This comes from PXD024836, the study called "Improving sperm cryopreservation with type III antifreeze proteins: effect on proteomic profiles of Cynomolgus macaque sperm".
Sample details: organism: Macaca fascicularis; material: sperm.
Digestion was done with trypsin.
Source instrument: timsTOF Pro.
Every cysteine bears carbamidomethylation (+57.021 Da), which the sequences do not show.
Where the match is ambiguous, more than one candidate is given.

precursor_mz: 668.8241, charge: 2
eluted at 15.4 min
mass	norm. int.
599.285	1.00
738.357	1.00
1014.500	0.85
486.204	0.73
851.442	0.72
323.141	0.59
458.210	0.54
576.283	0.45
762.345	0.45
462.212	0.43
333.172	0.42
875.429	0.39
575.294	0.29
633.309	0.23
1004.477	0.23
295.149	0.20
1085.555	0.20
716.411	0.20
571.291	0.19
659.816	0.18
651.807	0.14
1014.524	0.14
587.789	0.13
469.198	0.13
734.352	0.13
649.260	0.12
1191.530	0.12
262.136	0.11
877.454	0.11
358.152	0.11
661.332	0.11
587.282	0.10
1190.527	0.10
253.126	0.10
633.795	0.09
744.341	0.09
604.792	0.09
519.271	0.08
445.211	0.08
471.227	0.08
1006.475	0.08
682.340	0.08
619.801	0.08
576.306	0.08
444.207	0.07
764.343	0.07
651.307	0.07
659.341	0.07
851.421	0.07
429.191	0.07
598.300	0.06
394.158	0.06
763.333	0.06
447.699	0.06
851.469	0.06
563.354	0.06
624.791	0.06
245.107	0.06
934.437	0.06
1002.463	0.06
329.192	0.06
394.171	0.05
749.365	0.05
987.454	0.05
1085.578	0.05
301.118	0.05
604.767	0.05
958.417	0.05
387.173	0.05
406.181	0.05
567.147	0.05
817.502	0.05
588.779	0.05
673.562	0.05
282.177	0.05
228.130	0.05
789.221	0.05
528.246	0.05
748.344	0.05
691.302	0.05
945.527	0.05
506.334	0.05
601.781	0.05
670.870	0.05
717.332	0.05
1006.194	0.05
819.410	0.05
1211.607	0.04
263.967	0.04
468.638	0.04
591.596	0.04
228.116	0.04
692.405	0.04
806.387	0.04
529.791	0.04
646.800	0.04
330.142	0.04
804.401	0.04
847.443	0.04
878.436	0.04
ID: AGGHYIYLEADK
Probability correct: 0.99
Formula: C61H89N15O19; Monoisotopic mass: 1335.6459 Da; Mass error: -9.2 ppm; Intensity explained: 68%; Bonds covered: 11 of 11; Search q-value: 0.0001; Peptide ends: one end was not made by the enzyme
Fragment assignments:
245.107 → y(2)-NH3
262.136 → y(2)
295.149 → a(4)
323.141 → b(4)
333.172 → y(3)
429.191 → int. LEAD
444.207 → y(4)-H2O
458.210 → a(5)
462.212 → y(4)
471.227 → int. GHYI
486.204 → b(5)
519.271 → int. IYLE
571.291 → a(6)
575.294 → y(5)
576.283 → y(9)(2+)
599.285 → b(6)
604.792 → y(10)(2+)
624.791 → y(11)-NH3(2+)
633.309 → y(11)(2+)
659.816 → parent-H2O(2+)
734.352 → a(7)
738.357 → y(6)
744.341 → b(7)-H2O
762.345 → b(7)
851.442 → y(7)
875.429 → b(8)
1004.477 → b(9)
1014.500 → y(8)
1190.527 → b(11)
1191.530 → b(11) iso1